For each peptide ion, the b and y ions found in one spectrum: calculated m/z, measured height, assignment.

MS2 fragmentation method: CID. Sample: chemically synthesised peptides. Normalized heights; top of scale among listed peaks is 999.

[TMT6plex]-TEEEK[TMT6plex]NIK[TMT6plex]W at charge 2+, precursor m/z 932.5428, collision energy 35
331.218 30 b1
460.260 80 b2
562.355 220 y2
573.874 90 y5 2+
589.303 100 b3
595.327 60 b6 2+
638.395 100 y6 2+
651.869 40 b7 2+
675.439 70 y3
702.916 160 y7 2+
718.346 130 b4
767.438 60 y8 2+
789.482 110 y4
830.498 999 b8 2+
1075.604 100 b5
1146.740 180 y5
1189.646 180 b6
1275.782 120 y6
1302.731 210 b7
1404.825 80 y7
1533.868 50 y8

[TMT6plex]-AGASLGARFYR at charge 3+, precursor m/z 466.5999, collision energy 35
175.119 200 y1
243.129 10 y3 2+
301.207 70 b1
321.180 60 y4 2+
338.182 110 y2
356.698 50 y5 2+
358.229 80 b2
385.209 70 y6 2+
429.266 220 b3
441.751 80 y7 2+
485.251 350 y3
516.298 999 b4
520.785 20 y9 2+
530.809 320 b9 2+
549.296 270 y10 2+
612.340 969 b10 2+
629.382 200 b5
686.403 190 b6
757.441 60 b7
769.410 30 y6

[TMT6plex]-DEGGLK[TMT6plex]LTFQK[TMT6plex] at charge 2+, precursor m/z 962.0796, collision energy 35
345.197 70 b1
376.276 100 y1
474.240 60 b2
504.334 70 y2
529.816 20 b6 2+
531.261 20 b3
586.358 20 b7 2+
588.283 50 b4
611.900 40 y6 2+
636.882 30 b8 2+
651.403 100 y3
668.442 20 y7 2+
696.953 50 y8 2+
701.367 60 b5
710.416 20 b9 2+
725.463 250 y9 2+
752.450 170 y4
774.445 90 b10 2+
789.985 999 y10 2+
865.534 150 y5
1058.625 140 b6
1171.709 100 b7
1222.792 90 y6
1272.756 50 b8
1335.876 20 y7
1392.898 40 y8
1419.825 50 b9
1449.919 90 y9
1547.883 80 b10
1578.962 60 y10

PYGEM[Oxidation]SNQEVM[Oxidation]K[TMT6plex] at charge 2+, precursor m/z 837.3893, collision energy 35
376.276 666 y1
447.187 333 b4
523.311 999 y2
594.223 222 b5
622.380 777 y3
707.331 555 y10 2+
751.422 888 y4
788.863 444 y11 2+
795.298 222 b7
879.481 444 y5
923.356 222 b8
993.524 333 y6
1052.399 222 b9
1080.556 666 y7
1151.467 333 b10
1227.591 333 y8
1298.503 111 b11
1413.655 111 y10

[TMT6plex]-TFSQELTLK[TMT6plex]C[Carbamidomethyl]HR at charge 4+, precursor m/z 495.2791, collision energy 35
175.119 10 y1
312.178 10 y2
314.855 20 y5 3+
331.218 20 b1
348.538 50 y6 3+
386.232 150 y7 3+
415.237 110 y4 2+
429.246 60 y8 3+
471.779 170 y5 2+
472.209 200 y3
478.286 190 b2
522.303 999 y6 2+
565.318 170 b3
578.845 759 y7 2+
601.999 30 b11 3+
643.366 629 y8 2+
693.377 140 b4
707.395 50 y9 2+
753.950 10 b9 2+
822.419 210 b5
824.446 20 y11 2+
935.504 10 b6

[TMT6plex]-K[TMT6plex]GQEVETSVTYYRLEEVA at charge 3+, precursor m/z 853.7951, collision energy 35
294.218 23 b1 2+
386.758 114 b3 2+
447.209 68 y4
451.279 636 b4 2+
500.813 386 b5 2+
565.335 681 b6 2+
572.288 45 y9 2+
587.428 114 b1
615.858 431 b7 2+
621.822 863 y10 2+
644.450 91 b2
659.374 636 b8 2+
665.338 431 y11 2+
708.909 341 b9 2+
716.394 182 y6
759.432 545 b10 2+
772.508 159 b3
780.383 91 y13 2+
829.917 250 y14 2+
840.964 45 b11 2+
879.457 204 y7
901.551 159 b4
922.496 114 b12 2+
958.468 23 y16 2+
986.979 500 y17 2+
1000.619 204 b5
1042.520 999 y8
1057.088 91 b14 2+
1121.610 272 b15 2+
1129.662 114 b6
1143.568 704 y9
1186.131 590 b16 2+
1230.709 23 b7
1235.665 23 b17 2+
1242.636 227 y10
1317.741 23 b8
1329.668 204 y11
1430.716 182 y12
1559.759 91 y13
1658.827 68 y14

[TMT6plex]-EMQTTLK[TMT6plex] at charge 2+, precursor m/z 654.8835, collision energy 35
346.231 14 y4 2+
359.213 767 b1
376.276 898 y1
475.781 43 y6 2+
489.360 478 y2
490.253 637 b2
590.407 767 y3
618.312 724 b3
691.455 927 y4
719.360 348 b4
819.514 507 y5
820.407 652 b5
933.491 420 b6
950.554 999 y6